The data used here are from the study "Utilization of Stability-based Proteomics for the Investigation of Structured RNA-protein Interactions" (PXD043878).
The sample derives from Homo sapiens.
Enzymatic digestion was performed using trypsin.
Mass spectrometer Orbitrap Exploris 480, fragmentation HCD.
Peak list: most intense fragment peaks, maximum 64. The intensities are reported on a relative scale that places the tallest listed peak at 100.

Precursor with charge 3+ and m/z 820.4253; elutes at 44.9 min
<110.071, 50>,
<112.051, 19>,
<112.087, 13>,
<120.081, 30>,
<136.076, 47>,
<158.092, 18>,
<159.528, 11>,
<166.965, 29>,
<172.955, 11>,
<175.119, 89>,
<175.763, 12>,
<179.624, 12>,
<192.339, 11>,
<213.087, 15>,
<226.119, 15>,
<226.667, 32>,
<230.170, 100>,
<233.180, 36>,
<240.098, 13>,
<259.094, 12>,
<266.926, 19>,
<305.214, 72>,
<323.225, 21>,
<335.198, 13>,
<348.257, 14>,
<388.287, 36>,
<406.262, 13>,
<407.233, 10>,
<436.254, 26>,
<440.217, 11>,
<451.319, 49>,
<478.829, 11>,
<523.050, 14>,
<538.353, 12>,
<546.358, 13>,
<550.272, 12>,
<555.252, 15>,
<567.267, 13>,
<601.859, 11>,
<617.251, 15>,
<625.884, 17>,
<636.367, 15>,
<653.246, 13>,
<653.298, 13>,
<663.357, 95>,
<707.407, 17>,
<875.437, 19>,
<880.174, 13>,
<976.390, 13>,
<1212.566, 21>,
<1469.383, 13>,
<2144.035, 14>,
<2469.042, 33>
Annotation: y1+ +R (175.12); y4+ +NFN (550.27); y5+ +I (663.36); y7+ +PD (875.44); y10+ +SSY (1212.57); b1+ +[TMTpro]-M (436.25); y1-NH3+ (158.09); int(PDIN) (440.22); immonium R-NH3 (112.09); immonium F (120.08); immonium Y (136.08); whole tag (305.21)
Top candidate: [TMTpro]-MK[TMTpro]SEYSSYPDINFNR
ID confidence: fairly high, 90%
Other candidates: -
Molecular formula: C97[13C]14H169N23[15N]4O33S | Share of listed intensity explained: 36% | Cleavages seen: 6 of 14 | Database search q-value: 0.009 | Protein match: Poly(ADP-ribose) glycohydrolase (PARG, Q86W56) | Order taken from the database: K2-Y5, S6-Y8, P9-D10, N12-N14